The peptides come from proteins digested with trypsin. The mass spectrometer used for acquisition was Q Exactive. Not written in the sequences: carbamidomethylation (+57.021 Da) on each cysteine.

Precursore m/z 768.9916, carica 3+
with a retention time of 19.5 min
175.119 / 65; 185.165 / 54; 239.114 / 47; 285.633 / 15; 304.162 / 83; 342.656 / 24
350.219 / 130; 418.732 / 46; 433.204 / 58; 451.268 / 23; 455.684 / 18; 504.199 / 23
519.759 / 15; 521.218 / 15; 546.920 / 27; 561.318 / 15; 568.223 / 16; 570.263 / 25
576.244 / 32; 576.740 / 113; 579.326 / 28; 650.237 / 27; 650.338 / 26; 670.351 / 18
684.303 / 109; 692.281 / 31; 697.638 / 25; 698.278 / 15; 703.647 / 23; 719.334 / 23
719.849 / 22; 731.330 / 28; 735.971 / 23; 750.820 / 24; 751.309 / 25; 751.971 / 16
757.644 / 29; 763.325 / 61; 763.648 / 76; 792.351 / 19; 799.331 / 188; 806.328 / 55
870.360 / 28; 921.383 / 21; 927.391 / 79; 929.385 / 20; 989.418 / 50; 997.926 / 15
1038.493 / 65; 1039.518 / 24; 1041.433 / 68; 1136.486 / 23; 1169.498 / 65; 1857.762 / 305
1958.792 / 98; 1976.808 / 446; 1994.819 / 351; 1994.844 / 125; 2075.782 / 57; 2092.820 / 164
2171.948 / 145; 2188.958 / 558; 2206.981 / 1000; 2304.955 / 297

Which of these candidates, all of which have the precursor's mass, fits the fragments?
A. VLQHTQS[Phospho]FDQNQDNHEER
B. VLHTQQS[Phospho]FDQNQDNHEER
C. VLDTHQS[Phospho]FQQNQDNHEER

B, that is, VLHTQQS[Phospho]FDQNQDNHEER. Matches (b and y ions) = 15 for A, 17 for B and 15 for C.

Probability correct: 99%
Fragment ions: 175.119 (y1) | 185.165 (a2) | 285.633 (y4++) | 304.162 (y2) | 342.656 (y5++) | 350.219 (b3) | 433.204 (y3) | 451.268 (b4) | 455.684 (y7-NH3++) | 519.759 (b9-H3PO4++) | 521.218 (y8++) | 561.318 (b5-H2O) | 570.263 (y4) | 576.244 (y9-H2O++) | 576.740 (y9-NH3++) | 579.326 (b5) | 684.303 (y5) | 698.278 (y16+++) | 735.971 (y17+++) | 750.820 (y12-H3PO4++) | 763.325 (prec-NH3+++) | 799.331 (y6) | 927.391 (y7) | 929.385 (y15-H3PO4++) | 997.926 (y16-H3PO4++) | 1038.493 (b9-H3PO4) | 1041.433 (y8) | 1136.486 (b9) | 1169.498 (y9) | 1857.762 (y15-H3PO4) | 1994.844 (y16-H3PO4) | 2075.782 (y16-NH3) | 2092.820 (y16) | 2304.955 (prec)